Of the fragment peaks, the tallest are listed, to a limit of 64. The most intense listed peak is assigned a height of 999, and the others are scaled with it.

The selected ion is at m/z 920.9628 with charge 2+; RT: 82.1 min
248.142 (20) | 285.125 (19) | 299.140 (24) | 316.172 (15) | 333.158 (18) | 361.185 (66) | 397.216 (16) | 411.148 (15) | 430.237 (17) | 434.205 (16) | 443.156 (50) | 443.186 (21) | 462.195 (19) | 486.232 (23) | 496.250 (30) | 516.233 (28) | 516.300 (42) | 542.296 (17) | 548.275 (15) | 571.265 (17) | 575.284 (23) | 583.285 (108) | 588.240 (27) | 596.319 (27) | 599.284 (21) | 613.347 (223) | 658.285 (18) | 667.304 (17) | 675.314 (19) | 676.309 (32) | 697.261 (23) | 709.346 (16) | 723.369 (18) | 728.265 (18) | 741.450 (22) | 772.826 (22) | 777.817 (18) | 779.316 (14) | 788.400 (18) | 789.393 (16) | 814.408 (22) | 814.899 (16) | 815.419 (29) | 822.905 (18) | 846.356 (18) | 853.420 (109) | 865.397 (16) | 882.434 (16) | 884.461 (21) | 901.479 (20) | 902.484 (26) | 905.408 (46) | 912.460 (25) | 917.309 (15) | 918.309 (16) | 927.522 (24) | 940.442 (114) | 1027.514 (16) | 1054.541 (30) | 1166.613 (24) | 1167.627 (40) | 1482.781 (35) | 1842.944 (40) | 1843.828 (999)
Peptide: NVFGGAELLSGNVSYGTR (fairly high)
Modifications: none | Molecular formula: C80H125N23O27 | Theoretical neutral mass: 1839.9115 Da | Matched intensity: 21% | Cleavages seen: 8 of 17 | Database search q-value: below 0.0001 | Source protein: SAM50-like protein SPAC17C9.06 (SPAC17C9.06, Q10478) | Residues: 156-173 | Species: Schizosaccharomyces pombe | Precursor neutral mass: 1839.911 Da | Order not fixed by the main ion series: N1-V2, G4-E7, G11-V13, Y15-R18
Peak identities: [(333.158, "internal-FGGA"), (361.185, "b3"), (496.250, "y4"), (583.285, "y5"), (658.285, "b7-NH3"), (675.314, "b7"), (788.400, "b8"), (814.408, "y16++"), (853.420, "y8"), (884.461, "b9-NH3"), (901.479, "b9"), (912.460, "precursor-NH3++"), (940.442, "y9"), (1027.514, "b11-H2O"), (1166.613, "y11")]

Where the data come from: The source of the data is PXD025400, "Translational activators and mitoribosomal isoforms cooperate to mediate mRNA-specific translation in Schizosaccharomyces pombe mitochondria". Sampled organism(s): Schizosaccharomyces pombe 927. Experimental condition: material: mitochondria; extract: anti-cMyc immunoprecipitate. Peptides were produced with trypsin as the protease. Mass spectrometer used: timsTOF Pro.